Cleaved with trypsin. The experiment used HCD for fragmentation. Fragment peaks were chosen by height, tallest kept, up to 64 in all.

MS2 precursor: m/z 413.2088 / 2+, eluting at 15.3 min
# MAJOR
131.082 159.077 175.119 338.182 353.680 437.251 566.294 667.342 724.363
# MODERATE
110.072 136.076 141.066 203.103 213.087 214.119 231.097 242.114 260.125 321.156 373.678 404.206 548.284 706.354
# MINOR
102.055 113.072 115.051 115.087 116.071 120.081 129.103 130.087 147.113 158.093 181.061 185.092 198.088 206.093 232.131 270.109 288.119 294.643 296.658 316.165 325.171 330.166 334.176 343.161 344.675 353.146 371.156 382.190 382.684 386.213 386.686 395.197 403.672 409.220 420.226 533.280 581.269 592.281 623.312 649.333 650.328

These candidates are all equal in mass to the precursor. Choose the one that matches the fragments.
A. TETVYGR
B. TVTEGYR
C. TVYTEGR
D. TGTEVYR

Answer: D

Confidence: 99%
Ions assigned: immonium E 102.055, a_2 131.082, immonium Y 136.076, b_2-H2O 141.066, y_1-NH3 158.093, b_2 159.077, y_1 175.119, internal-TE-CO 203.103, internal-TE-H2O 213.087, internal-TE 231.097, a_3 232.131, b_3-H2O 242.114, b_3 260.125, internal-GTE-H2O 270.109, internal-GTE 288.119, y_2-NH3 321.156, y_5-H2O²⁺ 325.171, internal-TEV 330.166, y_5²⁺ 334.176, y_2 338.182, y_6-H2O²⁺ 353.680, b_4-H2O 371.156, parent-H2O²⁺ 404.206, y_3-NH3 420.226, y_3 437.251, y_4-H2O 548.284, y_4 566.294, y_5-H2O 649.333, y_5 667.342, y_6-H2O 706.354, y_6 724.363